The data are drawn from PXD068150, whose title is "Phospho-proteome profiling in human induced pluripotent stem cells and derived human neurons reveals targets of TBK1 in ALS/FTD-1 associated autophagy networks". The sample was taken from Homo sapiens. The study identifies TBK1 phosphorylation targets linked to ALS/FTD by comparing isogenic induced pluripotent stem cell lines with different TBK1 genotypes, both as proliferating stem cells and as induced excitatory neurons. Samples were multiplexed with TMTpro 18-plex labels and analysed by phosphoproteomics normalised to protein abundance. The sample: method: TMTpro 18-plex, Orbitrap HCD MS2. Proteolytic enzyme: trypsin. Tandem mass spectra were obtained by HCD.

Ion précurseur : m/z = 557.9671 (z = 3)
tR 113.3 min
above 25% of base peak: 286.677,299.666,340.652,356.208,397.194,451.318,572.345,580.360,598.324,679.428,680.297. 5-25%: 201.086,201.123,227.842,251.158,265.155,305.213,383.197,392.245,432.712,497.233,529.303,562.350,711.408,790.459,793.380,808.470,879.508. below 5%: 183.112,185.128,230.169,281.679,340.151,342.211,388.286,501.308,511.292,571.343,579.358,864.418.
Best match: [TMTpro]-SHC[Trioxidation]IAEVEK[TMTpro]
Confidence: 0.90
Intensity explained: 59%
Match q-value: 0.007
Species: Bos taurus
Residues whose order the peaks leave open: none
Peak labels: {"185.13": "int. IA", "201.09": "int. AE", "265.16": "b2++", "281.68": "y2-H2O++", "305.21": "cleaved tag", "340.65": "b3++", "392.25": "b1+", "397.19": "b4++", "432.71": "b5++", "451.32": "y1+", "497.23": "b6++", "501.31": "a2+", "511.29": "b2-H2O+", "529.30": "b2+", "562.35": "y2-H2O+", "580.36": "y2+", "679.43": "y3+", "680.30": "b3+", "790.46": "y4-H2O+", "793.38": "b4+", "808.47": "y4+", "864.42": "b5+", "879.51": "y5+"}